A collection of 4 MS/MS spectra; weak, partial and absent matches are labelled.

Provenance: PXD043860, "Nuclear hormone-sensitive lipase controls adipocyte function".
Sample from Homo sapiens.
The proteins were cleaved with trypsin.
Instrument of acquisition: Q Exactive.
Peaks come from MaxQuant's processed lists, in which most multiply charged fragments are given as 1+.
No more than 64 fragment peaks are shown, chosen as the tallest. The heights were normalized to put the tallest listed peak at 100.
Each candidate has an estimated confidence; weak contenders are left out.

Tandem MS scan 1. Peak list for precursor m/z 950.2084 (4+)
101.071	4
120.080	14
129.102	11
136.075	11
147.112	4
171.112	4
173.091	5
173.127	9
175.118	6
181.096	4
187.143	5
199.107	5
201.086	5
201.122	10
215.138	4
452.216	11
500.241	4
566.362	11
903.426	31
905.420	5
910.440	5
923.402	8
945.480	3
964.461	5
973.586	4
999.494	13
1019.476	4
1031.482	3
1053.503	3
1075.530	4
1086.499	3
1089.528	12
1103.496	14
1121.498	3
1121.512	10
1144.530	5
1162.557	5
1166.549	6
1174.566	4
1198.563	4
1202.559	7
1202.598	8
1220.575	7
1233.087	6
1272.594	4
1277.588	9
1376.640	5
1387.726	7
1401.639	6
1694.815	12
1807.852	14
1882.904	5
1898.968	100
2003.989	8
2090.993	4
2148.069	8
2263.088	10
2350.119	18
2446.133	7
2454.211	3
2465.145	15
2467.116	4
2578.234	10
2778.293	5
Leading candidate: AEDNYKTTPAVLDSDGSYFLYN(+0.98)KLSVPTSEWQR picked at isotope +2
Confidence: low, 40%
Other candidates: AEDNYKTTPAVLDSDGSYFLYNKLSVPTSEWQR picked at isotope +3 (very low, 20%)
Either deamidation, or the instrument picked a heavier isotope.
Fragment matches (top candidate):
101.071	4	Imm-Q
120.080	14	Imm-F
129.102	11	?
136.075	11	Imm-Y
147.112	4	?
171.112	4	?
173.091	5	a2
173.127	9	?
175.118	6	y1
181.096	4	?
187.143	5	?
199.107	5	?
201.086	5	b2
201.122	10	?
215.138	4	?
452.216	11	y7^2
500.241	4	?
566.362	11	?
903.426	31	y7
905.420	5	?
910.440	5	?
923.402	8	b8
945.480	3	?
964.461	5	?
973.586	4	?
999.494	13	?
1019.476	4	?
1031.482	3	?
1053.503	3	?
1075.530	4	?
1086.499	3	?
1089.528	12	y9
1103.496	14	?
1121.498	3	?
1121.512	10	?
1144.530	5	?
1162.557	5	?
1166.549	6	?
1174.566	4	?
1198.563	4	?
1202.559	7	?
1202.598	8	y10
1220.575	7	?
1233.087	6	?
1272.594	4	?
1277.588	9	?
1376.640	5	?
1387.726	7	?
1401.639	6	b13-17
1694.815	12	?
1807.852	14	?
1882.904	5	?
1898.968	100	?
2003.989	8	?
2090.993	4	?
2148.069	8	?
2263.088	10	?
2350.119	18	?
2446.133	7	?
2454.211	3	?
2465.145	15	?
2467.116	4	?
2578.234	10	?
2778.293	5	?

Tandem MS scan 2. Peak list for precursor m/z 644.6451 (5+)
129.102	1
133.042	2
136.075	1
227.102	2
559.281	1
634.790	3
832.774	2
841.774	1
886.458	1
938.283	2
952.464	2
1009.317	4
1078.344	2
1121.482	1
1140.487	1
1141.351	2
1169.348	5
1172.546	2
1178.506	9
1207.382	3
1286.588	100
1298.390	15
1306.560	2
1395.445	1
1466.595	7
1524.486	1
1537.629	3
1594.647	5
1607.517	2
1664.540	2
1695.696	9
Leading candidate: C(+39.99)SC(+57.02)HGHSEAC(+57.02)EPETGAC(+57.02)QGC(+57.02)QHHTEGPR
Confidence: very low, 35%
Other candidates: n/a
Fragment matches:
129.102	1	?
133.042	2	Imm-C(cam)
136.075	1	?
227.102	2	?
559.281	1	y5
634.790	3	?
832.774	2	b15-18^2
841.774	1	b15^2
886.458	1	?
938.283	2	b8
952.464	2	?
1009.317	4	b9
1078.344	2	?
1121.482	1	y9
1140.487	1	?
1141.351	2	a10
1169.348	5	b10
1172.546	2	?
1178.506	9	y10
1207.382	3	?
1286.588	100	?
1298.390	15	b11
1306.560	2	y11
1395.445	1	b12
1466.595	7	y12
1524.486	1	b13
1537.629	3	y13
1594.647	5	y14
1607.517	2	b14-18
1664.540	2	b15-18
1695.696	9	y15

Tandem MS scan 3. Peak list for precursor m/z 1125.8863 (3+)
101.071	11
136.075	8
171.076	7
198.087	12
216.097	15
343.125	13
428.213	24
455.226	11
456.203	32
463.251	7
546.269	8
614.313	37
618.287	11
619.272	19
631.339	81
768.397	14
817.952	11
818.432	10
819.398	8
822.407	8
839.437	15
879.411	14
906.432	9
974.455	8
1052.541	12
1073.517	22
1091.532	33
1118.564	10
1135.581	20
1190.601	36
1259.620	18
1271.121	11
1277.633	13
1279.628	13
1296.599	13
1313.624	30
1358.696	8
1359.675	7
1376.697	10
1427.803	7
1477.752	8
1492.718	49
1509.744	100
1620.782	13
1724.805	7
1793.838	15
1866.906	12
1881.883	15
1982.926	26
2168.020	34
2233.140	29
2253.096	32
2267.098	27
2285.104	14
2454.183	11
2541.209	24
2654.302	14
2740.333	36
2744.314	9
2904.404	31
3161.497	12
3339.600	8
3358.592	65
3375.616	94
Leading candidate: QSSGLYS(-18.01)LSSVVSVTSSSQPVTC(+57.02)NVAHPATNTK
Confidence: medium, 80%
Other candidates: n/a
Fragment matches:
101.071	11	a1
136.075	8	Imm-Y
171.076	7	?
198.087	12	b2-18
216.097	15	b2
343.125	13	b4-17
428.213	24	?
455.226	11	b5-18
456.203	32	b5-17
463.251	7	y4
546.269	8	?
614.313	37	y6-17
618.287	11	b6-18
619.272	19	b6-17
631.339	81	y6
768.397	14	y7
817.952	11	?
818.432	10	?
819.398	8	y15^2
822.407	8	y8-17
839.437	15	y8
879.411	14	?
906.432	9	y17^2
974.455	8	b10-18
1052.541	12	y10
1073.517	22	b11-18
1091.532	33	b11
1118.564	10	?
1135.581	20	?
1190.601	36	b12
1259.620	18	b13-18
1271.121	11	y25-17^2
1277.633	13	b13
1279.628	13	y25^2
1296.599	13	y12-17
1313.624	30	y12
1358.696	8	b14-18
1359.675	7	b14-17
1376.697	10	b14
1427.803	7	?
1477.752	8	b15
1492.718	49	y14-17
1509.744	100	y14
1620.782	13	y15-17
1724.805	7	?
1793.838	15	y17-18
1866.906	12	b19
1881.883	15	y18-17
1982.926	26	y19-17
2168.020	34	y21-18
2233.140	29	?
2253.096	32	?
2267.098	27	y22-18
2285.104	14	y22
2454.183	11	y24-17
2541.209	24	y25-17
2654.302	14	y26-17
2740.333	36	y27
2744.314	9	?
2904.404	31	?
3161.497	12	?
3339.600	8	?
3358.592	65	?
3375.616	94	prec

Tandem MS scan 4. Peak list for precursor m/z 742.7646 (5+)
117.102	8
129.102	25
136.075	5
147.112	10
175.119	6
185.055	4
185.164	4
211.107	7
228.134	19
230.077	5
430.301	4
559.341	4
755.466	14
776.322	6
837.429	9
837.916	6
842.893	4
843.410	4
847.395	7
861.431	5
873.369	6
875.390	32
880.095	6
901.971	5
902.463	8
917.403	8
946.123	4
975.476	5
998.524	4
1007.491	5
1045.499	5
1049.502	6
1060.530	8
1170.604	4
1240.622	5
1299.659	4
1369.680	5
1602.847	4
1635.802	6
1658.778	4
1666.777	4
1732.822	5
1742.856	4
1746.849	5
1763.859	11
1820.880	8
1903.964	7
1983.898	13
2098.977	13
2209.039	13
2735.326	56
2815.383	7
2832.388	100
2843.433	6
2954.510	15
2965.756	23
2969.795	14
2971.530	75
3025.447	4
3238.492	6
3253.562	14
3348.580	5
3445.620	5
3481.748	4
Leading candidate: M(+15.99)EQKENVPPGPEVC(+57.02)ITHQEGEKISANENSLAVR picked at isotope +3
Confidence: low, 60%
Other candidates: n/a
Fragment matches:
117.102	8	?
129.102	25	?
136.075	5	?
147.112	10	?
175.119	6	y1
185.055	4	?
185.164	4	?
211.107	7	?
228.134	19	?
230.077	5	?
430.301	4	?
559.341	4	?
755.466	14	?
776.322	6	b6
837.429	9	?
837.916	6	?
842.893	4	?
843.410	4	?
847.395	7	a7
861.431	5	?
873.369	6	?
875.390	32	b7
880.095	6	y24^3
901.971	5	?
902.463	8	y8
917.403	8	?
946.123	4	?
975.476	5	?
998.524	4	?
1007.491	5	?
1045.499	5	?
1049.502	6	?
1060.530	8	y10
1170.604	4	?
1240.622	5	?
1299.659	4	?
1369.680	5	?
1602.847	4	?
1635.802	6	?
1658.778	4	?
1666.777	4	?
1732.822	5	?
1742.856	4	?
1746.849	5	?
1763.859	11	?
1820.880	8	?
1903.964	7	?
1983.898	13	?
2098.977	13	?
2209.039	13	?
2735.326	56	y25
2815.383	7	y26-17
2832.388	100	y26
2843.433	6	?
2954.510	15	?
2965.756	23	?
2969.795	14	?
2971.530	75	?
3025.447	4	?
3238.492	6	?
3253.562	14	?
3348.580	5	?
3445.620	5	?
3481.748	4	?